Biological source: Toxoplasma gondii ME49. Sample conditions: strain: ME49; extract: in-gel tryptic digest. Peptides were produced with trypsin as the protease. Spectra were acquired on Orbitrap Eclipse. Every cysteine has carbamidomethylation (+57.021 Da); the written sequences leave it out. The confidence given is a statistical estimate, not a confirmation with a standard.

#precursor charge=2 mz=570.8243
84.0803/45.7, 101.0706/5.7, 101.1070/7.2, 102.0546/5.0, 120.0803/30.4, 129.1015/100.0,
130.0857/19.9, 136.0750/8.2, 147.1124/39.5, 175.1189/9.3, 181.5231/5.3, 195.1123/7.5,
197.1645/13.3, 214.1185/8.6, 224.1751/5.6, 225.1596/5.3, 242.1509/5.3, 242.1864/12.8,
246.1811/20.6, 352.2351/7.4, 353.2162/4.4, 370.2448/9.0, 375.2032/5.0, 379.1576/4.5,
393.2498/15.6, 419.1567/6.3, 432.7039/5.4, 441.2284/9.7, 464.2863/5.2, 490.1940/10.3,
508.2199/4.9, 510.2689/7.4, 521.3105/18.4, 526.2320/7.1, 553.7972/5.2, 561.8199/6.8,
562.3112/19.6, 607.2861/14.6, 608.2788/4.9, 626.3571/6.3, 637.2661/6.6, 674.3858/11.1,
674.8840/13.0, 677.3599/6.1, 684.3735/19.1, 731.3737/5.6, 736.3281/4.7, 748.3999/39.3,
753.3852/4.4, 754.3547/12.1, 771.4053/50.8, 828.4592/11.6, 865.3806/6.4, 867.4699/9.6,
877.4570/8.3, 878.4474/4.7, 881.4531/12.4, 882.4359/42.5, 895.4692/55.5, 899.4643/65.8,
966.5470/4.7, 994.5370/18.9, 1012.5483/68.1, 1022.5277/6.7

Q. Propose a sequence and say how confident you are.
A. KLQSYGAFVK, probability 99%

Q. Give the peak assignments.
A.
  129.1015 y1-H2O
  1012.5483 y9
  899.4643 y8
  895.4692 b8
  771.4053 y7
  84.0803 imm(K-NH3)
  882.4359 y8-NH3
  147.1124 y1
  748.3999 b7
  120.0803 imm(F)
  246.1811 y2
  130.0857 y1-NH3
  562.3112 parent-NH3^2
  684.3735 y6
  994.5370 b9
  521.3105 y5
  393.2498 y3
  242.1864 b2
  881.4531 y8-H2O
  441.2284 y8-H2O^2
  867.4699 a8
  370.2448 b3
  877.4570 b8-H2O
  136.0750 imm(Y)
  352.2351 b3-H2O
  101.1070 a1
  561.8199 parent-H2O^2
  677.3599 b6
  101.0706 imm(Q)
  224.1751 b2-H2O
  731.3737 b7-NH3
  225.1596 b2-NH3
  242.1509 internal-LQ
  464.2863 y4
  375.2032 internal-GAFV
  878.4474 b8-NH3
  966.5470 a9
  353.2162 b3-NH3

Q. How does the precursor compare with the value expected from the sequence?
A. The computed m/z is 570.8242; the error is therefore +0.1 ppm.

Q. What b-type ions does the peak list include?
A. b2, b3, b6, b7, b8 and b9.

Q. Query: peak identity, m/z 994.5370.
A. What appears at m/z 994.5370 is b9, namely the first 9 residues (KLQSYGAFV), charge 1+.

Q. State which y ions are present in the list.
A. y1, y2, y3, y4, y5, y6, y7, y8 and y9.